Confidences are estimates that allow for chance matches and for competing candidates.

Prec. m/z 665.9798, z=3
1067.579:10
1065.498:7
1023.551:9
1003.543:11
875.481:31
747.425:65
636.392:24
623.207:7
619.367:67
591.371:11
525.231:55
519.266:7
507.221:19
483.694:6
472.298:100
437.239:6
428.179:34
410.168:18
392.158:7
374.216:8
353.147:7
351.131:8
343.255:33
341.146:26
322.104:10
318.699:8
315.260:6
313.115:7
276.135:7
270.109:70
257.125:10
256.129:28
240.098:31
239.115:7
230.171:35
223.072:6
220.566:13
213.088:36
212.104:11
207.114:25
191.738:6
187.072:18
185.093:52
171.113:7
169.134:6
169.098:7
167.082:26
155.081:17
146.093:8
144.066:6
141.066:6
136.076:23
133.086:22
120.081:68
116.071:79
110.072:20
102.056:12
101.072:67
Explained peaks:
116.071: y1
623.207: y6
343.255: b1
472.298: b2
619.367: b3
747.425: b4
875.481: b5
1003.543: b6
185.093: y2-98
256.129: y3-98
428.179: y5-98
525.231: y6-98
315.260: a1
591.371: a3
155.081: PG internal
169.098: AP internal
171.113: LG internal
187.072: GE internal
257.125: QQ internal
270.109: PGD internal
276.135: FQ internal
341.146: APGD internal
101.072: immonium Q
102.056: immonium E
120.081: immonium F
230.171: tag ion
Best candidate: (+229.16)-LEFQQQLGEAPGDAS(+79.97)P
Estimated confidence: near certain, 99%
Modifications: a TMT 6/10/11-plex tag on the N-terminus and phosphorylation on S15; Calculated mass: 1994.9189 Da; Share of listed intensity explained: 69%; Cleavages seen: 8 of 15; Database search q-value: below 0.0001; From protein: Bublin coiled-coil protein (Bbln, P58686); Residues: 68-83; Organism: Mus musculus; Order not shown by the fragments: L7-A10, P11-S15

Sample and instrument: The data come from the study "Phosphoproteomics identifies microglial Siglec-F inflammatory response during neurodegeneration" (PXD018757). The origin of the sample is Mus musculus. Sample details: method: TMT labelled, phosphopeptide enrichment, LC-MS/MS. The peptides come from proteins digested with trypsin. Tandem mass spectra were obtained by HCD.